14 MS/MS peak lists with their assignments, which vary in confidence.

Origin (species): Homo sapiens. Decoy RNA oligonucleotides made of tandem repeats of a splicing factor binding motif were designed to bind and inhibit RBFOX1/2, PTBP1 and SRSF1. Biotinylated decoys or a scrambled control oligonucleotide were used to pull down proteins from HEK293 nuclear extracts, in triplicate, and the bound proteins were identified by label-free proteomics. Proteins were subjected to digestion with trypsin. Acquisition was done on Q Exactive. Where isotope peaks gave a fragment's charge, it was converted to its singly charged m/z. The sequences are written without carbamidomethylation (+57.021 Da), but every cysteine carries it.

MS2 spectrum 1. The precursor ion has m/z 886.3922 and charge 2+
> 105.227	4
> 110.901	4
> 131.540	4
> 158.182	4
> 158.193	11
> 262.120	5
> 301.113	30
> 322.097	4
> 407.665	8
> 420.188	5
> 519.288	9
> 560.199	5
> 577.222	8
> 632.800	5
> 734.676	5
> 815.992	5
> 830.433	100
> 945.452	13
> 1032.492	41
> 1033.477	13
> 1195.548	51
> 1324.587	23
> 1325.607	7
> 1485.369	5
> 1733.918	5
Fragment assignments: 519.288 is y5, 830.433 is y8 +PVD, 945.452 is y9 +D, 1032.492 is y10 +S, 1195.548 is y11 +Y, 1324.587 is y12 +E, 301.113 is b3 +ADN, 577.222 is b5 +FE, 560.199 is b5-NH3, 262.120 is int(NF)
Interpretation: ADNFEYSDPVDGSISR
Estimated probability: 90%
Monoisotopic mass: 1770.7697 Da
Precursor error: +0.1 ppm
Explained intensity: 76%
Bonds covered: 7 of 15
Order taken from the database: A1-N3, P9-D11, G12-R16

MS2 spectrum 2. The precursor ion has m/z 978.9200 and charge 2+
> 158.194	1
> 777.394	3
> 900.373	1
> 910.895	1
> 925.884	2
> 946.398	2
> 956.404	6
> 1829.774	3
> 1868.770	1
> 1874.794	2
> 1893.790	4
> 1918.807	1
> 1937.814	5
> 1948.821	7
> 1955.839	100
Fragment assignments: 946.398 is y7
Interpretation: DHMREAGDVCYADVYR
Estimated probability: 60%

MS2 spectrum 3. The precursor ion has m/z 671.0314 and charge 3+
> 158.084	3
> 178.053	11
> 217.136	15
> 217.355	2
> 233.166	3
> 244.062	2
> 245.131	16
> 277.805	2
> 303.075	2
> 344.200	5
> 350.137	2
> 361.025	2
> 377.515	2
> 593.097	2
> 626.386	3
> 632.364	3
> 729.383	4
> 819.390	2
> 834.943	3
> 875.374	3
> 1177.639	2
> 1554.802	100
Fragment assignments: 729.383 is y13 2+, 1554.802 is y14 +P, 245.131 is b2 +ML, 344.200 is b3 +V, 217.136 is a2
Interpretation: MLVIPPGLSEEEEALQKK
Estimated probability: 60%

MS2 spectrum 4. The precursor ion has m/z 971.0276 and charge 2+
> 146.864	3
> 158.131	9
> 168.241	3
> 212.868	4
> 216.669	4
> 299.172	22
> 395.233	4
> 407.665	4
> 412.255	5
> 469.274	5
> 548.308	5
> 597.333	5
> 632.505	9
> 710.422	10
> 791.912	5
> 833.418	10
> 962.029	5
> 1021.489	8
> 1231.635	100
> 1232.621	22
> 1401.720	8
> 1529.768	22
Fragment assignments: 833.418 is y7, 1021.489 is y9 +ST, 1231.635 is y11 +PI, 1401.720 is y13 +GL, 299.172 is b3 +QAV, 412.255 is b4 +L, 469.274 is b5 +G, 597.333 is b7 +AG, 710.422 is b8 +L, 395.233 is b4-NH3, 962.029 is p-H2O 2+
Interpretation: QAVLGAGLPISTPCTTINK
Estimated probability: 90%
Monoisotopic mass: 1940.0401 Da
Precursor error: +0.3 ppm
Explained intensity: 67%
Bonds covered: 8 of 18
Order taken from the database: Q1-V3, P9-I10, S11-T12, P13-K19

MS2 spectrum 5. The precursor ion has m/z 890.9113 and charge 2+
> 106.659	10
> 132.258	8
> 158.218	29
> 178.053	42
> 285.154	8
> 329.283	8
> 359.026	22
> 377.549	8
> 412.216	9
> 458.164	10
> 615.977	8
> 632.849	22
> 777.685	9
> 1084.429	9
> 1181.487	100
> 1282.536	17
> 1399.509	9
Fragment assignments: 1084.429 is y10, 1181.487 is y11 +P, 1282.536 is y12 +T, 285.154 is b3 +GLN
Interpretation: GLNLTTPGESDGFCANK
Estimated probability: 90%
Monoisotopic mass: 1779.8098 Da
Precursor error: -1.0 ppm
Explained intensity: 41%
Bonds covered: 4 of 16
Order taken from the database: G1-N3, L4-T5, G8-K17

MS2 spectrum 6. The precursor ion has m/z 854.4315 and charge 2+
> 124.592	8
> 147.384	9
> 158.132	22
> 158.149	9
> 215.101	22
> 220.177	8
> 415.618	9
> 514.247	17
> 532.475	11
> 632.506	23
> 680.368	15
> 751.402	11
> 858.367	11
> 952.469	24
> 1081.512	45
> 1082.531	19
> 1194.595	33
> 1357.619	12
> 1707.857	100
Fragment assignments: 680.368 is y6, 751.402 is y7 +A, 952.469 is y9 +NS, 1081.512 is y10 +E, 1194.595 is y11 +L, 215.101 is b2 +VD, 514.247 is b5 +VEA
Interpretation: VDVEALENSAGATYIR
Estimated probability: 90%
Monoisotopic mass: 1706.8475 Da
Precursor error: +0.5 ppm
Explained intensity: 41%
Bonds covered: 6 of 15
Order taken from the database: V1-D2, V3-A5, N8-S9, G11-R16

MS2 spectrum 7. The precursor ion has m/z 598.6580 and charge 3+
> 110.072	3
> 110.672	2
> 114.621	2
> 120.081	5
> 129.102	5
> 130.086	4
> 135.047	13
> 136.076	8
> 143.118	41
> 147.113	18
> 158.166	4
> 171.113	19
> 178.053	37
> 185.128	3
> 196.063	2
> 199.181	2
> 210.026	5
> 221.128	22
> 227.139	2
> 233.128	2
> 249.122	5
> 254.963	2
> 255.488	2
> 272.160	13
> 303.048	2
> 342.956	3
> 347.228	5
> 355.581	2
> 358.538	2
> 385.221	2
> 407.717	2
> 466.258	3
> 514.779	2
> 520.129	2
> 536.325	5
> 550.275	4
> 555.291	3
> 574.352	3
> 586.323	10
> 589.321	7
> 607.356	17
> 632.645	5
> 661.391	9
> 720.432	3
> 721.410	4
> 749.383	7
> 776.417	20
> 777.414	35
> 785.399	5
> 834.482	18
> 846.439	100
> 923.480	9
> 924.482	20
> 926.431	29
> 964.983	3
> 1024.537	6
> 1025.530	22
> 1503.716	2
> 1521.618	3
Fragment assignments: 147.113 is y1 +K, 586.323 is y4 +YYL, 749.383 is y5 +Y, 846.439 is y6 +P, 185.128 is b2 +IA, 607.356 is b6, 720.432 is b7 +L, 834.482 is b8 +N, 129.102 is y1-H2O, 130.086 is y1-NH3, 514.779 is b10-NH3 2+, 110.072 is immonium H, 136.076 is immonium Y
Interpretation: IALHTALNNPYYYLK
Estimated probability: 99%
Monoisotopic mass: 1792.9512 Da
Precursor error: +0.5 ppm
Explained intensity: 33%
Bonds covered: 8 of 14
Order taken from the database: I1-A2, L3-A6, Y12-L14

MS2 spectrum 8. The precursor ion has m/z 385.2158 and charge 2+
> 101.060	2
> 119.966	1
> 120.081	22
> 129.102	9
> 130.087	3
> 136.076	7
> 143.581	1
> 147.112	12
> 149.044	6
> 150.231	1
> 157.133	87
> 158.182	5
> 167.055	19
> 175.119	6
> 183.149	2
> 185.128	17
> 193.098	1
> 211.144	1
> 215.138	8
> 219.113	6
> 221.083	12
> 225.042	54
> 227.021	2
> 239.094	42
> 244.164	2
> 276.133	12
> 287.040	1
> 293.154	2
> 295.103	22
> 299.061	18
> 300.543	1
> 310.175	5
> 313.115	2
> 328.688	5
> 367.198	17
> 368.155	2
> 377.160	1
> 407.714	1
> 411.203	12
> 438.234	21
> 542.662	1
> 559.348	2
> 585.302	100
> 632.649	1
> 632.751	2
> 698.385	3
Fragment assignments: 147.112 is y1 +K, 310.175 is y2 +Y, 367.198 is y3 +G, 438.234 is y4 +A, 585.302 is y5 +F, 293.154 is y5 2+, 698.385 is y6 +I, 185.128 is b2 +AI, 129.102 is y1-H2O, 130.087 is y1-NH3, 157.133 is a2, 219.113 is int(FA), 276.133 is int(FAG), 120.081 is immonium F, 136.076 is immonium Y
Interpretation: AIFAGYK
Estimated probability: 99%
Monoisotopic mass: 768.4170 Da
Precursor error: +0.0 ppm
Explained intensity: 58%
Bonds covered: 6 of 6
Order taken from the database: none

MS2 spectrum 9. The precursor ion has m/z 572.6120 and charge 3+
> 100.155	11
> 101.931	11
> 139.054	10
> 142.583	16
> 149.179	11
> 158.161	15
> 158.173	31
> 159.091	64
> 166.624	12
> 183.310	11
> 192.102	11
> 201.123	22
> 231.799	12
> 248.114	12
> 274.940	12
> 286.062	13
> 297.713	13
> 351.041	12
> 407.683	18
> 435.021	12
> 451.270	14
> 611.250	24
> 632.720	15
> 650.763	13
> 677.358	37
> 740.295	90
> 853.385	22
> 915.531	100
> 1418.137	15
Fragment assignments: 611.250 is y4, 740.295 is y5 +E, 853.385 is y6 +L, 451.270 is b4, 677.358 is b6 +PE, 159.091 is immonium W
Interpretation: HIVTPEWLEECFR
Estimated probability: 90%
Monoisotopic mass: 1714.8137 Da
Precursor error: +0.3 ppm
Explained intensity: 38%
Bonds covered: 5 of 12
Order taken from the database: H1-T4, P5-E6, E10-R13

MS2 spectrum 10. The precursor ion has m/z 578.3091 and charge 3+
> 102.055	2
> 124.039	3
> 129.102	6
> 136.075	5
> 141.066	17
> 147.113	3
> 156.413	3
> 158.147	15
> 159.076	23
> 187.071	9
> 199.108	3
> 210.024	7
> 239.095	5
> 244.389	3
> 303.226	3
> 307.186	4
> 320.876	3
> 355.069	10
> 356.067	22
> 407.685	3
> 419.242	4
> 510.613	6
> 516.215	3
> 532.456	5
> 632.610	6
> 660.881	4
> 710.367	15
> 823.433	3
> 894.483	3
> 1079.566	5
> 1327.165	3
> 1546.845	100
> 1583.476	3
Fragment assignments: 147.113 is y1 +K, 710.367 is y6, 894.483 is y8 +AL, 1079.566 is y10 +GQ, 660.881 is y12 2+ +KL, 1546.845 is y14 +PE, 187.071 is b2 +GE, 129.102 is y1-H2O, 159.076 is a2, 102.055 is immonium E, 136.075 is immonium Y
Interpretation: GEPEKLGQALTEVYAK
Estimated probability: 90%
Monoisotopic mass: 1731.9043 Da
Precursor error: +0.7 ppm
Explained intensity: 56%
Bonds covered: 6 of 15
Order taken from the database: G1-E2, P3-E4, K5-L6, G7-Q8, A9-L10, T11-A15

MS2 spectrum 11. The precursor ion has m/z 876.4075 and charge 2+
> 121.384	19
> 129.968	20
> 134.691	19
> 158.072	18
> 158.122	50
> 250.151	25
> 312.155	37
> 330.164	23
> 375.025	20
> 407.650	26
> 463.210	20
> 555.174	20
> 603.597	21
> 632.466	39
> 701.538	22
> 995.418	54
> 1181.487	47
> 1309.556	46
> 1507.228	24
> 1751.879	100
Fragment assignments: 995.418 is y8, 1181.487 is y9 +W, 1309.556 is y10 +Q, 330.164 is b3 +ISE, 312.155 is b3-H2O
Interpretation: ISELQWSVMDQEMR
Estimated probability: 90%
Monoisotopic mass: 1750.8018 Da
Precursor error: -0.8 ppm
Explained intensity: 32%
Bonds covered: 4 of 13
Order taken from the database: I1-E3, S7-R14

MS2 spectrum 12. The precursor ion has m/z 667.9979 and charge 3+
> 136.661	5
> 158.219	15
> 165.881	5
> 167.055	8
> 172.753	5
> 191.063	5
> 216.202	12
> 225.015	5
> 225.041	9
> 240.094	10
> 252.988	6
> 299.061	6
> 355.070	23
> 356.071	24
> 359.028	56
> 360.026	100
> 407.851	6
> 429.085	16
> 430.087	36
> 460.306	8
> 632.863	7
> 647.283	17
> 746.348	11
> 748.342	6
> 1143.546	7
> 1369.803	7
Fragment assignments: 647.283 is y5, 746.348 is y6 +V, 1143.546 is b11
Interpretation: GMGMNSPELLLLVENCPK
Estimated probability: 60%

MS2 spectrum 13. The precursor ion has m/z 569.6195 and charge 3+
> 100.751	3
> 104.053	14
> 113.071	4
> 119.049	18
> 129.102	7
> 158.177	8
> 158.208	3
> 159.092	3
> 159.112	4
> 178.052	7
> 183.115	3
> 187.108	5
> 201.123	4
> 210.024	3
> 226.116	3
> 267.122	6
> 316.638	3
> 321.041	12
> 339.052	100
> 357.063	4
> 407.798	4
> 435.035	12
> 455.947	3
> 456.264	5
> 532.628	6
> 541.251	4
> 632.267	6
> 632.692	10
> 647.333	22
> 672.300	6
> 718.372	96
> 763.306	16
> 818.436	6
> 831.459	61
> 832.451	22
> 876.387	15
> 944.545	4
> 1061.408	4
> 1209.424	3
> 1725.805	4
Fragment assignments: 647.333 is y6, 718.372 is y7 +A, 831.459 is y8 +I, 944.545 is y9 +I, 187.108 is b2 +VS, 632.267 is b6, 763.306 is b7 +M, 876.387 is b8 +I, 129.102 is y1-H2O, 201.123 is y4-NH3 2+, 226.116 is b3-H2O, 159.112 is a2, 104.053 is immonium M
Interpretation: VSGVECMIIANDATVK
Estimated probability: 90%
Monoisotopic mass: 1705.8379 Da
Precursor error: -0.7 ppm
Explained intensity: 49%
Bonds covered: 6 of 15
Order taken from the database: V1-S2, G3-C6, N11-K16

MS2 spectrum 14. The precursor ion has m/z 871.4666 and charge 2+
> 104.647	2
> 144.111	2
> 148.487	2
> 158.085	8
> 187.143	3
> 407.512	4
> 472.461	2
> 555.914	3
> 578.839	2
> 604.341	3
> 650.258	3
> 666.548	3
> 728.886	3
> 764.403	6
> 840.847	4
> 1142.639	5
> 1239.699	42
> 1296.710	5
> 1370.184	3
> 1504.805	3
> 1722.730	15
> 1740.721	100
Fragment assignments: 604.341 is y6, 1142.639 is y11, 1239.699 is y12 +P, 1296.710 is y13 +G, 728.886 is y14 2+ +C, 764.403 is y15 2+ +A, 187.143 is a2
Interpretation: TIACGPPQLTVGLTASR
Estimated probability: 90%
Monoisotopic mass: 1740.9193 Da
Precursor error: -0.3 ppm
Explained intensity: 30%
Bonds covered: 6 of 16
Order taken from the database: T1-I2, P7-V11, G12-R17